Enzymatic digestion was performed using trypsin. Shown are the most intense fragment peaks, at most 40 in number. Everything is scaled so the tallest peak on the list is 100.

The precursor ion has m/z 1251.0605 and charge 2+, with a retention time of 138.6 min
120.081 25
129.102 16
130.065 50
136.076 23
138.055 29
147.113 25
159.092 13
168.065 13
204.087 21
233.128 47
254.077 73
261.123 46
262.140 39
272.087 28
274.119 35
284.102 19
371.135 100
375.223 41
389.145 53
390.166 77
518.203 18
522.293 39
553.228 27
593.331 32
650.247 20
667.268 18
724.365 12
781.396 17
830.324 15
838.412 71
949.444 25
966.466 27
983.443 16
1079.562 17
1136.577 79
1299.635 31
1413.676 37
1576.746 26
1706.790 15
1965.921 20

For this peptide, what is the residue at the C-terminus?
Lysine, symbol K.

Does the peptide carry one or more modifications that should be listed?
None to report.

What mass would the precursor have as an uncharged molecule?
2500.106 Da, obtained as 2 × (m/z − 1.00728).

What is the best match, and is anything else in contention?
DWSFPYEYNYGLQGGMAFLDK, probability 99%

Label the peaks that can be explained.
120.081 [F immonium], 129.102 [y1-H2O], 136.076 [Y immonium], 147.113 [y1], 159.092 [W immonium], 233.128 [internal PY-CO], 261.123 [internal PY], 262.140 [y2], 274.119 [a2], 284.102 [b2-H2O], 371.135 [b3-H2O], 375.223 [y3], 389.145 [b3], 390.166 [internal PYE], 518.203 [b4-H2O], 522.293 [y4], 553.228 [internal PYEY], 593.331 [y5], 667.268 [internal PYEYN], 724.365 [y6], 781.396 [y7], 838.412 [y8], 949.444 [y9-NH3], 966.466 [y9], 983.443 [y17++], 1079.562 [y10], 1136.577 [y11], 1299.635 [y12], 1413.676 [y13], 1576.746 [y14], 1965.921 [y17]

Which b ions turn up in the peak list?
b3.